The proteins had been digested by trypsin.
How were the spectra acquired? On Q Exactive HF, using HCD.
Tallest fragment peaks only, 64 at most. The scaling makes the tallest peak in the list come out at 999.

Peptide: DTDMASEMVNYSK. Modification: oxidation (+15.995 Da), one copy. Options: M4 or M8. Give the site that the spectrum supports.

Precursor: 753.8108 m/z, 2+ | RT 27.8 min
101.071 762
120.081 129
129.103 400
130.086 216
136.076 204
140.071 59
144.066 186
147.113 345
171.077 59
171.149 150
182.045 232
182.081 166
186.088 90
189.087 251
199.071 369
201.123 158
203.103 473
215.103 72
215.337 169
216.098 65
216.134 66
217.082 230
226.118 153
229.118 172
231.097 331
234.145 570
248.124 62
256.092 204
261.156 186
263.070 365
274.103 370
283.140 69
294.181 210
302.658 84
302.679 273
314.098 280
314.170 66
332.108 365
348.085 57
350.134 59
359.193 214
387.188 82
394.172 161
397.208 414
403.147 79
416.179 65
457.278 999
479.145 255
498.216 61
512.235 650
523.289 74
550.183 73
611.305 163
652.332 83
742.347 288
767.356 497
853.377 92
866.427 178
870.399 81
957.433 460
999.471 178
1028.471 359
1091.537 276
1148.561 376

Localization to M4 is in line with b4 at 479.145, y8 at 957.433 and y9 at 1028.471; localization to M8 is not. The modification lies on M4, hence DTDM(+15.99)ASEMVNYSK.

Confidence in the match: 99%
Fragment assignments:
129.103 → y1-H2O
130.086 → y1-NH3
136.076 → imm(Y)
147.113 → y1
189.087 → a2
199.071 → b2-H2O
216.134 → y2-H2O
217.082 → b2
234.145 → y2
314.098 → b3-H2O
332.108 → b3
397.208 → y3
479.145 → b4
550.183 → b5
853.377 → y7-NH3
870.399 → y7
957.433 → y8
1028.471 → y9
Probable second peptide in the scan: TEQGPQVDETQFK (2+), giving b2 231.097, y2 294.181, b4 416.179, y4 523.289, y5 652.332, y6 767.356, y7 866.427, y9 1091.537, y10 1148.561